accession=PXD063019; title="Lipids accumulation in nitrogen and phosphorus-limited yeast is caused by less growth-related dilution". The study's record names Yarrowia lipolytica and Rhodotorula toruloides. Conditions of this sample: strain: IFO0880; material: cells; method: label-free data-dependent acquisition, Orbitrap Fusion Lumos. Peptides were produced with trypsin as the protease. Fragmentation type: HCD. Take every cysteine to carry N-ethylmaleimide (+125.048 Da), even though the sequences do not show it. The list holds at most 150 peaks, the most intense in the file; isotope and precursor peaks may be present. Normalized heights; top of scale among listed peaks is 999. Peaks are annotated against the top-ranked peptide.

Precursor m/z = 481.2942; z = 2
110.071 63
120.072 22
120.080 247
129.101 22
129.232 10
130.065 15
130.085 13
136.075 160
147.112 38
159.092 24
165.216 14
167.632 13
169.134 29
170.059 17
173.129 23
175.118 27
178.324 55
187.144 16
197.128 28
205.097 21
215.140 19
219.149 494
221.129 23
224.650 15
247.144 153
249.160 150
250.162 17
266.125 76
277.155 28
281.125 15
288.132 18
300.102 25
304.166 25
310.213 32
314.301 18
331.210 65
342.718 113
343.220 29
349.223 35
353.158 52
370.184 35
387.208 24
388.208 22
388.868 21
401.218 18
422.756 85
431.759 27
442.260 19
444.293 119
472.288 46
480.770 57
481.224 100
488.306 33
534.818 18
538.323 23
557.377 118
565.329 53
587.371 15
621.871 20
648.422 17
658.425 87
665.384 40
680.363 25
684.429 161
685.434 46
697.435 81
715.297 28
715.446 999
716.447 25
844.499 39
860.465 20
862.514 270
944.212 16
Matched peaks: 175.12 y1 +R | 331.21 y3 +GV | 444.29 y4 +L | 557.38 y5 +L | 658.43 y6 +T | 715.45 y7 +G | 862.51 y8 +F | 431.76 y8^2+ | 247.14 b2 +VF | 304.17 b3 +G | 697.44 y7-H2O | 349.22 y7-H2O^2+ | 844.50 y8-H2O | 422.76 y8-H2O^2+ | 219.15 a2 | 472.29 precursor-H2O^2+ | 187.14 internal TL-CO | 197.13 internal TL-H2O | 205.10 internal FG | 215.14 internal TL | 120.08 immonium F | 716.45 y7 isotope
Proposed peptides:
1. VFGTLLGVR (0.99)
Share of listed intensity explained: 61%
Cleavages seen: 7 of 8
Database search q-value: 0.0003
Order not fixed by the main ion series: G7-V8